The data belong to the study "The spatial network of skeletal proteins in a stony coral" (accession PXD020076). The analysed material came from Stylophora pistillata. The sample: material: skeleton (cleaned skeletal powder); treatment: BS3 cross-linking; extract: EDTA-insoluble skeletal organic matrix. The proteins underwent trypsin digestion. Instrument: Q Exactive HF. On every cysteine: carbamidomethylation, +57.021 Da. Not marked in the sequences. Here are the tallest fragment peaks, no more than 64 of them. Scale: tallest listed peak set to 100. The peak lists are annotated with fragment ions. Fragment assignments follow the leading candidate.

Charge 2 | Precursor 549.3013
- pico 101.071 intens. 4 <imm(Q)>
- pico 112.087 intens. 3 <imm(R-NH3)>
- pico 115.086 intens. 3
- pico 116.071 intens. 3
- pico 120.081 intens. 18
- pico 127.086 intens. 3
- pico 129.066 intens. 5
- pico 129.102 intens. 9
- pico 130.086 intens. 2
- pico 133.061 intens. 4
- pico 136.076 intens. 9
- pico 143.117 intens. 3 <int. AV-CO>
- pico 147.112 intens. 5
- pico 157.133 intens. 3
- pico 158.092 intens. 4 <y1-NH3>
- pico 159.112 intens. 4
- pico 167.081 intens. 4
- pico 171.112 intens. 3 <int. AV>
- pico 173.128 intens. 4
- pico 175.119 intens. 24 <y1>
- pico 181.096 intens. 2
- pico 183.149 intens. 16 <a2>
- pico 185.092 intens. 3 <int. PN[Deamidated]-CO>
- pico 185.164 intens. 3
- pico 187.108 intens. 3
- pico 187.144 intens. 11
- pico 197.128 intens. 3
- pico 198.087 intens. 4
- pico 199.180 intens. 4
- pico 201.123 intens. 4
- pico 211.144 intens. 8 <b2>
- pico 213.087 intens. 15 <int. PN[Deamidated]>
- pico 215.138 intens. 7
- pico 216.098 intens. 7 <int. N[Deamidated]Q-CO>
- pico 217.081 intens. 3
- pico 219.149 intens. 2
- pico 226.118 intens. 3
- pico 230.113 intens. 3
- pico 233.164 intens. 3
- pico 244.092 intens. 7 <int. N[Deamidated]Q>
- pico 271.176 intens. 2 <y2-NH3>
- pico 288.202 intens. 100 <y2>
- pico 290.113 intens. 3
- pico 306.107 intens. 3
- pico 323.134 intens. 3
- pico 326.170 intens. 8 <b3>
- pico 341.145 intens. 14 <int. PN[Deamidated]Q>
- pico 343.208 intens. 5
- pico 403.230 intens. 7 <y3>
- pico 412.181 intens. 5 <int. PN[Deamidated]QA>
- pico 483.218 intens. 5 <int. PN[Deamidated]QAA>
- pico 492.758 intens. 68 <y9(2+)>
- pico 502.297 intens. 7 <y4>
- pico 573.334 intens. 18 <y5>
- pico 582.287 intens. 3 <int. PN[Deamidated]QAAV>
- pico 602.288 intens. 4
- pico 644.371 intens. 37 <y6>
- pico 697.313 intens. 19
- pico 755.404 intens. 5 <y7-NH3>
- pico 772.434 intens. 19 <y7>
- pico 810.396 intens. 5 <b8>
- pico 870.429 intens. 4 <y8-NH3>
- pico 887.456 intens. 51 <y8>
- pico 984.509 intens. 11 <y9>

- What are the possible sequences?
  LPN[Deamidated]QAAVDLR
Match probability: 0.99

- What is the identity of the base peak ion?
  m/z 288.202 is labelled y2, which refers to the last 2 residues (LR), charge 1+.